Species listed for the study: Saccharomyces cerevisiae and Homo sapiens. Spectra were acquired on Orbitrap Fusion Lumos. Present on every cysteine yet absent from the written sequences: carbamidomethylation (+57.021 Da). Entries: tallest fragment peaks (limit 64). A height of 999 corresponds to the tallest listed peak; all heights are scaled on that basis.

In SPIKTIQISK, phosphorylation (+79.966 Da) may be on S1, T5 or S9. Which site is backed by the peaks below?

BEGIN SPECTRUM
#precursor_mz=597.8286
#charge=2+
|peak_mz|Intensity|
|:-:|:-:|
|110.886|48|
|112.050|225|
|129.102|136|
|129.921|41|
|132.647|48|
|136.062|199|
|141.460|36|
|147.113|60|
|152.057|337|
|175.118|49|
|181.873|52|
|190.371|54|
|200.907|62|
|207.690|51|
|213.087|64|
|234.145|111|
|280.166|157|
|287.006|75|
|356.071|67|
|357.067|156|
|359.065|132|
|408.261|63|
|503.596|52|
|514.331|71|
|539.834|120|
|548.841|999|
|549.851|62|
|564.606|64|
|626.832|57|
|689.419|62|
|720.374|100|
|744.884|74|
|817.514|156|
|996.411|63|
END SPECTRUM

The observation of y9++ at 514.331, y6+ at 689.419 and y7+ at 817.514 is consistent with S1 and inconsistent with T5. Looking at y2+ at 234.145, b6+ at 720.374 and y7+ at 817.514, the match is with S1, not with S9. The site of modification is S1; the peptide is S[Phospho]PIKTIQISK.

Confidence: 0.99
Ions assigned:
  129.102 y1-H2O+
  147.113 y1+
  234.145 y2+
  280.166 b3-H3PO4+
  408.261 b4-H3PO4+
  514.331 y9++
  548.841 precursor-H3PO4++
  689.419 y6+
  720.374 b6+
  817.514 y7+